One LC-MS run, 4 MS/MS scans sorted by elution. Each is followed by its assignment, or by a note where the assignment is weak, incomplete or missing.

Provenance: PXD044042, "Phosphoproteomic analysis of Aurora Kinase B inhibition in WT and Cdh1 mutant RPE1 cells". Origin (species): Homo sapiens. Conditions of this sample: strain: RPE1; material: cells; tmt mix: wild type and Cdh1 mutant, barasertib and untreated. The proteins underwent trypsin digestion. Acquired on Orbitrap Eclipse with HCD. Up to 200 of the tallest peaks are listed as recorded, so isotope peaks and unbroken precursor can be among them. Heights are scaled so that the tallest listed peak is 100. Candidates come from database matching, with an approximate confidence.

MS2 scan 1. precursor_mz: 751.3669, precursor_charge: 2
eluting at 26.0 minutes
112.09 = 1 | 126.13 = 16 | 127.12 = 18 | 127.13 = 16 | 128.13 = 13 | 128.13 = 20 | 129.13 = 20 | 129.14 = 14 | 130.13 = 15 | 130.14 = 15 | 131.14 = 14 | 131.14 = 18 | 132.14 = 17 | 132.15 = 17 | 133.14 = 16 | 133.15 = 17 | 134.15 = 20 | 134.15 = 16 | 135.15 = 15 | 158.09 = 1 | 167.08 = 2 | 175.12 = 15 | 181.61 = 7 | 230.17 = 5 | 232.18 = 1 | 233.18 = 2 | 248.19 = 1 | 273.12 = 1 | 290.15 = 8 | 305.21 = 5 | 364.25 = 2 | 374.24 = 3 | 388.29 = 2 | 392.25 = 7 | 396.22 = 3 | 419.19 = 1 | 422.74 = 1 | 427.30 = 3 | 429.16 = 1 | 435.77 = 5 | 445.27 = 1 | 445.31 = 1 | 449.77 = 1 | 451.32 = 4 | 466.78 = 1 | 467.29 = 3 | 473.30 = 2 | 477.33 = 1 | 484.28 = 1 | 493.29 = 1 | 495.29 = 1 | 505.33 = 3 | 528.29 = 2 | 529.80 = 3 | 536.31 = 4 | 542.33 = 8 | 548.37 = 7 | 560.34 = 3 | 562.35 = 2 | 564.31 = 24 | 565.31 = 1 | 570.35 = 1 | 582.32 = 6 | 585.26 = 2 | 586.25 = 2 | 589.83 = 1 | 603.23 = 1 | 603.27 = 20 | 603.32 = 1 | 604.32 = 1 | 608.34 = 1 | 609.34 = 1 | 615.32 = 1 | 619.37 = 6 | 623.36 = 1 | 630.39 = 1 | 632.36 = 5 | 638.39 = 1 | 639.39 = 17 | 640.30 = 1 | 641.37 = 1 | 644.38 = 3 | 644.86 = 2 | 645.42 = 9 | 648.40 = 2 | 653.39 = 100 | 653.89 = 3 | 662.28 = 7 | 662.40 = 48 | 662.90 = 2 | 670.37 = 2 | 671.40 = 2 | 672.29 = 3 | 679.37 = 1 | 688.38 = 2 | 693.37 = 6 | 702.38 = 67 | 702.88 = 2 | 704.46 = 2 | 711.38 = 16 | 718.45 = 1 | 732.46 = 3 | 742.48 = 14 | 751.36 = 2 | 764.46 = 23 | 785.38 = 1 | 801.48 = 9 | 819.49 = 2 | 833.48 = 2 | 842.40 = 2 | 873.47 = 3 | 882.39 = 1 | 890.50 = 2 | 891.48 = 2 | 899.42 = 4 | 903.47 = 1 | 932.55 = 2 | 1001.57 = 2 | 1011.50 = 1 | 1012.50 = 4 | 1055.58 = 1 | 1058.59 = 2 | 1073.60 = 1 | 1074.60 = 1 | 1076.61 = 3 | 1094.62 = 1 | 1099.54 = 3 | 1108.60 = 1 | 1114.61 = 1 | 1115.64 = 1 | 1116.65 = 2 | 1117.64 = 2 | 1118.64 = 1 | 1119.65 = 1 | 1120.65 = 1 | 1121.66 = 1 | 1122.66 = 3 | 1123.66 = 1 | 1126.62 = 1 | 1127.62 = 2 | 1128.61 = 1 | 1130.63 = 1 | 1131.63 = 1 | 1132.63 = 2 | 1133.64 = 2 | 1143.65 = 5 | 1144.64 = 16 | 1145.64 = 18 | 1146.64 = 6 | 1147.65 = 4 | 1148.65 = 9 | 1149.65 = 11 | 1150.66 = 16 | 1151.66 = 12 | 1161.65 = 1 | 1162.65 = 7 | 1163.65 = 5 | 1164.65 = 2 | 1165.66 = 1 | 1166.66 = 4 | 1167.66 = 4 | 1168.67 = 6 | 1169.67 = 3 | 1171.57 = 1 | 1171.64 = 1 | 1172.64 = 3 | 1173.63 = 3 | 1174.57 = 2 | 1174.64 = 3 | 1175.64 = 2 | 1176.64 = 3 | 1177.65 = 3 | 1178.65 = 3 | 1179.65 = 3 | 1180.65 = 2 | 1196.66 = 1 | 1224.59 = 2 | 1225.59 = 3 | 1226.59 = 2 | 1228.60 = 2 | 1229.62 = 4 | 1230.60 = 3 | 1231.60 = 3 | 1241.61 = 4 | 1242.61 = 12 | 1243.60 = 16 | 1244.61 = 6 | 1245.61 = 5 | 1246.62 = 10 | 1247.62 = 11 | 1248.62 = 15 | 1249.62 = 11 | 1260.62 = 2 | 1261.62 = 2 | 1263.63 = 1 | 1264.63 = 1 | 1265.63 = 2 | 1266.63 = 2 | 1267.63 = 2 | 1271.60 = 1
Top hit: [+304.2071]-SLGGIS[+79.9663]PSEDR - very high, 99%
Formula: C53[13C]7H102N15[15N]2O25P
Bond coverage: 9 of 10
Annotation: Imm-R-17 (112.09); tag reporter (126.13); tag reporter (127.12); tag reporter (127.13); tag reporter (128.13); tag reporter (128.13); tag reporter (129.13); tag reporter (129.14); tag reporter (130.13); tag reporter (130.14); tag reporter (131.14); tag reporter (131.14); tag reporter (132.14); tag reporter (132.15); tag reporter (133.14); tag reporter (133.15); tag reporter (134.15); tag reporter (134.15); tag reporter (135.15); y1-17 (158.09); y1 (175.12); y2-17 (273.12); y2 (290.15); whole tag (305.21); a1 (364.25); b1 (392.25); y3 (419.19); int PSED (429.16); a2 (477.33); b2 (505.33); b3 (562.35); y5-18 (585.26); y5-17 (586.25); y5 (603.27); b4 (619.37); y6-98 (672.29); precursor-98(2+) (702.38); precursor-98(2+) iso1 (702.88); a5 (704.46); b5 (732.46); precursor(2+) (751.36); y7-98 (785.38); b6-98 (801.48); y8-98 (842.40); y9-98 (899.42); y10-98 (1012.50); b9-98 (1114.61)

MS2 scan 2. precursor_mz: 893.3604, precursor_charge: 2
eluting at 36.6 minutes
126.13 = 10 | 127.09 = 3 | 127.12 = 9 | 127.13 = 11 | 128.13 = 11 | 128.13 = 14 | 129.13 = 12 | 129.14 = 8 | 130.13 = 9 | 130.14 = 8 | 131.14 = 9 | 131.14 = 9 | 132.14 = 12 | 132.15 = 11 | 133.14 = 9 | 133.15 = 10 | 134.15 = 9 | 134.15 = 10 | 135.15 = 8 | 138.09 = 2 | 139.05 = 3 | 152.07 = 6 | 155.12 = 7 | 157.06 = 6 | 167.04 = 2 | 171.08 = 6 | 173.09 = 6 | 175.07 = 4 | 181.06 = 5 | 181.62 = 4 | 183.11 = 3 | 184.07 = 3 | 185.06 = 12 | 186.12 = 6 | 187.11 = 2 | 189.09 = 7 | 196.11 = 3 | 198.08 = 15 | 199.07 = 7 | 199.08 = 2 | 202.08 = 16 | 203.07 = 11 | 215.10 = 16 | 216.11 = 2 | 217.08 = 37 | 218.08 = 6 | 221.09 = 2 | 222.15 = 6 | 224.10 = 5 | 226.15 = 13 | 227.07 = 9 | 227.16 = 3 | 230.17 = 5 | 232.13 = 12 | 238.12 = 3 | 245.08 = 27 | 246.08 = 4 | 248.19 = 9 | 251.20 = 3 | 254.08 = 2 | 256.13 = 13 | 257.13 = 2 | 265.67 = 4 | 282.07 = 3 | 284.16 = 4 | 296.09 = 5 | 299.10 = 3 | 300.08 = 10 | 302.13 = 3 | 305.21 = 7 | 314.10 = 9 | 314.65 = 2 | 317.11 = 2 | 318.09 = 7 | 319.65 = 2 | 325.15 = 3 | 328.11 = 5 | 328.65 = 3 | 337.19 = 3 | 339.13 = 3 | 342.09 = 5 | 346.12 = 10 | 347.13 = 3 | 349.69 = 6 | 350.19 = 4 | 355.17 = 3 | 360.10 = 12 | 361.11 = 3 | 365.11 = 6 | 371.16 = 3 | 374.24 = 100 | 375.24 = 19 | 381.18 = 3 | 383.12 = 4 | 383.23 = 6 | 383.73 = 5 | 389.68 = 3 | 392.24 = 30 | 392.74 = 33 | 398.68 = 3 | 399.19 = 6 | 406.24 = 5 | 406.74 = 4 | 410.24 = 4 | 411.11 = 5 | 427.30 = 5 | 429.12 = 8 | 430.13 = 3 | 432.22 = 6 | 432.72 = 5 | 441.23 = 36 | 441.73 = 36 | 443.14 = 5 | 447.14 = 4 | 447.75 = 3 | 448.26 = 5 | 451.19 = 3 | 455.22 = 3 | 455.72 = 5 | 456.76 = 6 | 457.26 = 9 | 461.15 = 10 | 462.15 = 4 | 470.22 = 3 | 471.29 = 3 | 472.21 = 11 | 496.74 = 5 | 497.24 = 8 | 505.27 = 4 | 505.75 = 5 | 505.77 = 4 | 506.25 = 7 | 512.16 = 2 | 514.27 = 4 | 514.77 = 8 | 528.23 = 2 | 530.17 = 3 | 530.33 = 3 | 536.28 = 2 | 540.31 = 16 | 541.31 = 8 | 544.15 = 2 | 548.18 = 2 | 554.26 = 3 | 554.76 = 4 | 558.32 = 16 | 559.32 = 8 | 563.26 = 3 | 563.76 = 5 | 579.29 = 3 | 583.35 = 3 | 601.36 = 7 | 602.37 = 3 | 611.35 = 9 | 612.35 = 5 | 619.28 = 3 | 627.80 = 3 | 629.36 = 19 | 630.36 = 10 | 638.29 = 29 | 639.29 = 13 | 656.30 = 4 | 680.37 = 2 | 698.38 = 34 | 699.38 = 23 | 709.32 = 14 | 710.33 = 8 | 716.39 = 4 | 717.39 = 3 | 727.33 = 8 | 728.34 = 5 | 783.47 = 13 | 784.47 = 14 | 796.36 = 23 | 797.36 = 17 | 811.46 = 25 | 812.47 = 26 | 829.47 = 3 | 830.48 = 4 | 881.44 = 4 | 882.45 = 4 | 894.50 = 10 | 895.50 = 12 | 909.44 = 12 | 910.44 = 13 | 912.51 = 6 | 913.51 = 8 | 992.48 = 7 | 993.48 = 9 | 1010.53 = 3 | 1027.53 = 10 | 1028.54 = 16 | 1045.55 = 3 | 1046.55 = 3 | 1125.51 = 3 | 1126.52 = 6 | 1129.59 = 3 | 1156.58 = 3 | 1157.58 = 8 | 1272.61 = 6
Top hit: [+304.2071]-S[+79.9663]PSAS[+79.9663]ITDEDSNV - low, 60%; [+304.2071]-S[+79.9663]PSASIT[+79.9663]DEDSNV - very low, 20%; [+304.2071]-S[+79.9663]PSASITDEDS[+79.9663]NV - very low, 10%
The fragments leave the site open.
Annotation for the leading candidate: tag reporter (126.13); tag reporter (127.12); tag reporter (127.13); tag reporter (128.13); tag reporter (128.13); tag reporter (129.13); tag reporter (129.14); tag reporter (130.13); tag reporter (130.14); tag reporter (131.14); tag reporter (131.14); tag reporter (132.14); tag reporter (132.15); tag reporter (133.14); tag reporter (133.15); tag reporter (134.15); tag reporter (134.15); tag reporter (135.15); y2-17 (215.10); y2-17 iso1 (216.11); y2 (232.13); y3-17 (302.13); whole tag (305.21); b2-98 (471.29); b1 (472.21); b3-98 (558.32); b3-98 iso1 (559.32); b4-98 (629.36); b4-98 iso1 (630.36); b3-18 (638.29); b3-18 iso1 (639.29); b3 (656.30); b4-18 (709.32); b4-18 iso1 (710.33); b4 (727.33); b4 iso1 (728.34); b5-98 (796.36); b5-98 iso1 (797.36); b6-98 (909.44); b6-98 iso1 (910.44); b8-98 (1125.51)

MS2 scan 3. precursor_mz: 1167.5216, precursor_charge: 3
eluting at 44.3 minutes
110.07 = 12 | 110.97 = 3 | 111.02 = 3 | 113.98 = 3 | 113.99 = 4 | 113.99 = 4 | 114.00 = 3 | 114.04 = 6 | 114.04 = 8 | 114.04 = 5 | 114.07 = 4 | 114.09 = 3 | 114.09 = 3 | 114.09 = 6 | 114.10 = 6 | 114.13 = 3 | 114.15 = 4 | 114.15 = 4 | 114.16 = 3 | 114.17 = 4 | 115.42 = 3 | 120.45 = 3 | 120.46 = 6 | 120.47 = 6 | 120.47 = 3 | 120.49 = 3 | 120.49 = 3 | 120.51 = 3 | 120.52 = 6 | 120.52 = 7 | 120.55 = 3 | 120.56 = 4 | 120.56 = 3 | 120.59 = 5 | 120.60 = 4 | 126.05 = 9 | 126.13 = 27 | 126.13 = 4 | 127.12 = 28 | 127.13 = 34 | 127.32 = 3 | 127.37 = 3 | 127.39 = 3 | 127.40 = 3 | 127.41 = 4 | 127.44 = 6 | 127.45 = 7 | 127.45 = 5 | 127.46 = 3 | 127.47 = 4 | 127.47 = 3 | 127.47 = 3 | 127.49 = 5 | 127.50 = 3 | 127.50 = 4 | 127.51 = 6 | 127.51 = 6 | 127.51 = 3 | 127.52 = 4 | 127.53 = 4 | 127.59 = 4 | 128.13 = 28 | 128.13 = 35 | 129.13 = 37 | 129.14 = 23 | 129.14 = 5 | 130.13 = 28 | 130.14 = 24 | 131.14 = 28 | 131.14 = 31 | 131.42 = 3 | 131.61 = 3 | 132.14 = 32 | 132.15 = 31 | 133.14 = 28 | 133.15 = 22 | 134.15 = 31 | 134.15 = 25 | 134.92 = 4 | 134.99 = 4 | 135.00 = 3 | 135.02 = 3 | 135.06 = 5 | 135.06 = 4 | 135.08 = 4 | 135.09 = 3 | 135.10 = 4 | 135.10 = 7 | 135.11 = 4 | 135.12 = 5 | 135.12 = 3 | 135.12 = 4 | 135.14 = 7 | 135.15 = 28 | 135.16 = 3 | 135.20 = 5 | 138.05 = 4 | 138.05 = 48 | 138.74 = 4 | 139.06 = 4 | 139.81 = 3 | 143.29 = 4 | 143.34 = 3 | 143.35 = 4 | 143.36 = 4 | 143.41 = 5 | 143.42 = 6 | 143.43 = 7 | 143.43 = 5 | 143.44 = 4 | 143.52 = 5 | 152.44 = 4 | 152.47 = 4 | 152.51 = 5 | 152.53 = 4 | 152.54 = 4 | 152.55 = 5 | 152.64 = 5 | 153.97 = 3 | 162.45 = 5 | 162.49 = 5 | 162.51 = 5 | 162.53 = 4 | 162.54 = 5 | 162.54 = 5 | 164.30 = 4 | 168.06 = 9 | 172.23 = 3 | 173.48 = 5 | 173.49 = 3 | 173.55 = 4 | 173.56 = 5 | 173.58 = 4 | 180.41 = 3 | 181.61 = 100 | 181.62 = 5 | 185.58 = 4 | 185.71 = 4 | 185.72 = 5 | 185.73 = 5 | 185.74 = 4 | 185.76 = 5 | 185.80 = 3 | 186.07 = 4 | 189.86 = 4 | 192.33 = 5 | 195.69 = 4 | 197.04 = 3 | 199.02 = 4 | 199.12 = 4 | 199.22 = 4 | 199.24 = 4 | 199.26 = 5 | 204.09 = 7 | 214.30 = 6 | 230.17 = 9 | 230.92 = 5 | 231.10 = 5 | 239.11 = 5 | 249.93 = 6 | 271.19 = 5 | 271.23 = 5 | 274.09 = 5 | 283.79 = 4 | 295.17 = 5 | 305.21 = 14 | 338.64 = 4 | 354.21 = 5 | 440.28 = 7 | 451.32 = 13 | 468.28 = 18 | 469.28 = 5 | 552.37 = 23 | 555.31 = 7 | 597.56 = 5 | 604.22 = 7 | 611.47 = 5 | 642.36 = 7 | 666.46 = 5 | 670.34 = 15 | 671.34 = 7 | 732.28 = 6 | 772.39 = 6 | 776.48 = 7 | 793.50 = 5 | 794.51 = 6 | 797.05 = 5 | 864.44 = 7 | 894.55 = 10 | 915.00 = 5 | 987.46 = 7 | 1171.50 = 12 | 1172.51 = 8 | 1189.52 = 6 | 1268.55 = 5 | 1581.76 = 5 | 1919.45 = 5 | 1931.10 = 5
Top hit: [+304.2071]-YSDTTDS[+79.9663]DPENEPFDEDQHTQITK[+304.2071] - moderate, 75%; [+304.2071]-YSDTTDSDPENEPFDEDQHT[+79.9663]QITK[+304.2071] - very low, 5%
The fragments leave the site open.
Annotation for the leading candidate: Imm-H (110.07); tag reporter (126.13); tag reporter (126.13); tag reporter (127.12); tag reporter (127.13); tag reporter (128.13); tag reporter (128.13); tag reporter (129.13); tag reporter (129.14); tag reporter (129.14); tag reporter (130.13); tag reporter (130.14); tag reporter (131.14); tag reporter (131.14); tag reporter (132.14); tag reporter (132.15); tag reporter (133.14); tag reporter (133.15); tag reporter (134.15); tag reporter (134.15); tag reporter (135.14); tag reporter (135.15); tag reporter (135.16); whole tag (305.21); a1 (440.28); y1 (451.32); b1 (468.28); b1 iso1 (469.28); y2 (552.37); b2 (555.31); b3 (670.34); b3 iso1 (671.34); y4-17 (776.48); y4 (793.50); y5 (894.55); b6 (987.46); b8-98 (1171.50); b8-98 iso1 (1172.51); b9-98 (1268.55)

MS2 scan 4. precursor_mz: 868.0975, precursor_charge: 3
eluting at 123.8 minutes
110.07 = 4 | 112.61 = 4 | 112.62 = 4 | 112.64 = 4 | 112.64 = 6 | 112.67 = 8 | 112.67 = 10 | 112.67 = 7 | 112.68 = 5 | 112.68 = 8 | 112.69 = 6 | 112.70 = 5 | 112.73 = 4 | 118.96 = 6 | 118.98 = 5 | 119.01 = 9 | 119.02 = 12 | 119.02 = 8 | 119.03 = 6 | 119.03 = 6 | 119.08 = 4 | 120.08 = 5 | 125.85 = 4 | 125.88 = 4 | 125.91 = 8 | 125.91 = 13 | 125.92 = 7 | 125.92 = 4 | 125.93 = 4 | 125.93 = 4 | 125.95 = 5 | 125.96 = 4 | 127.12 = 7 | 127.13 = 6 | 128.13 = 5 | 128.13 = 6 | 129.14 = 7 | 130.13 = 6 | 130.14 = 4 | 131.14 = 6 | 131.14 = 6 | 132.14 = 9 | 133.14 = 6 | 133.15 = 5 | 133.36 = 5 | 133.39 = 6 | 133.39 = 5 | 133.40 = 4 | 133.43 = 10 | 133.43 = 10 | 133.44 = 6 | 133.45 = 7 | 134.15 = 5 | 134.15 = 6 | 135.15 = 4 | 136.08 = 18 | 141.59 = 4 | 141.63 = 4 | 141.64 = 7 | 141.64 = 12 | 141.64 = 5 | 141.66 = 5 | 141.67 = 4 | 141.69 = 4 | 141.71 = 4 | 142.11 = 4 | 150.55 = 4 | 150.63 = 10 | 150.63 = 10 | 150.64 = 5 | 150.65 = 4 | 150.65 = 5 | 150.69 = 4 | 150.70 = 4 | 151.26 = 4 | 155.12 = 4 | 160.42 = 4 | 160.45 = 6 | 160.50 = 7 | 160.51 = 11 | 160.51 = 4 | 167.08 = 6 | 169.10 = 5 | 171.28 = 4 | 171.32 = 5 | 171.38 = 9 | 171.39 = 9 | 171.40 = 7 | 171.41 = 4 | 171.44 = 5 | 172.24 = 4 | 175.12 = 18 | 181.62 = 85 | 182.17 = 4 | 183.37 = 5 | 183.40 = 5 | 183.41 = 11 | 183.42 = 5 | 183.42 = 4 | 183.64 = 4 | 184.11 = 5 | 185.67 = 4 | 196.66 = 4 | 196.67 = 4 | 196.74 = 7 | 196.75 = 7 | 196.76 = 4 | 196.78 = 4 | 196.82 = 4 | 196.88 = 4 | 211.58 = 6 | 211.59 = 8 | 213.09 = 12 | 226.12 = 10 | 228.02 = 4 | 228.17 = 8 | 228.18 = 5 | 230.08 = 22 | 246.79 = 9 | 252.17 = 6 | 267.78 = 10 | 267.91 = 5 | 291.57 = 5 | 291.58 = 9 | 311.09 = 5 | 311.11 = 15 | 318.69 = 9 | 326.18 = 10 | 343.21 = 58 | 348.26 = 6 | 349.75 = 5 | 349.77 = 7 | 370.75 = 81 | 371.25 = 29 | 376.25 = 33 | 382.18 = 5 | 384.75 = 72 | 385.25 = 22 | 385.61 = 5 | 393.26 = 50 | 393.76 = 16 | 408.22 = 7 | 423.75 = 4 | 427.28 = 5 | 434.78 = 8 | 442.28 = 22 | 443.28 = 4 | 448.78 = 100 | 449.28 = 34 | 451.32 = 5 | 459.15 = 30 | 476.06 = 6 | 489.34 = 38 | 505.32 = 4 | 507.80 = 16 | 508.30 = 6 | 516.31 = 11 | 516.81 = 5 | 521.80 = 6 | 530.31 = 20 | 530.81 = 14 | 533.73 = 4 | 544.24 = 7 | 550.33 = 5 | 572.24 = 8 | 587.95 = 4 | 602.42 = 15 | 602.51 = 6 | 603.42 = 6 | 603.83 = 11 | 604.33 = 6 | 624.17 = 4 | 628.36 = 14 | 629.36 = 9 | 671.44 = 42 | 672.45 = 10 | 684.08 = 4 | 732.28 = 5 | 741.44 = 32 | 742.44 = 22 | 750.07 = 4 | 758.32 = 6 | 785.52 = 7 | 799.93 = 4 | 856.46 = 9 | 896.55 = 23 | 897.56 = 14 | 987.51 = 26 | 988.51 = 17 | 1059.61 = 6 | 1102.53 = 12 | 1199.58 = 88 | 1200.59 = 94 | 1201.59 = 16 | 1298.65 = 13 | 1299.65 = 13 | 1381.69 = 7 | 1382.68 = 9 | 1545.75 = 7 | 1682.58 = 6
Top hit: [+304.2071]-ALLS[+79.9663]PQYM[+15.9949]VPDMDLWVPAR - very high, 99%
Formula: C109[13C]7H182N25[15N]2O34PS2
Bond coverage: 13 of 18
Annotation: tag reporter (127.12); tag reporter (127.13); tag reporter (128.13); tag reporter (128.13); tag reporter (129.14); tag reporter (130.13); tag reporter (130.14); tag reporter (131.14); tag reporter (131.14); tag reporter (132.14); tag reporter (133.14); tag reporter (133.15); tag reporter (134.15); tag reporter (134.15); tag reporter (135.15); Imm-Y (136.08); y1 (175.12); y3-17 (326.18); y3 (343.21); a1 (348.26); b1 (376.25); y4 (442.28); y4 iso1 (443.28); int PDMD (459.15); b2 (489.34); int PDMDL (572.24); b3 (602.42); b3 iso1 (603.42); y5 (628.36); y5 iso1 (629.36); b4-98 (671.44); b4-98 iso1 (672.45); y6 (741.44); y6 iso1 (742.44); int PDMDLW (758.32); y7 (856.46); b6-98 (896.55); b6-98 iso1 (897.56); y8 (987.51); y8 iso1 (988.51); b7-98 (1059.61); y9 (1102.53); y10 (1199.58); y10 iso1 (1200.59); y10 iso2 (1201.59); y11 (1298.65); y11 iso1 (1299.65); y12-64 (1381.69); y12-64 iso1 (1382.68)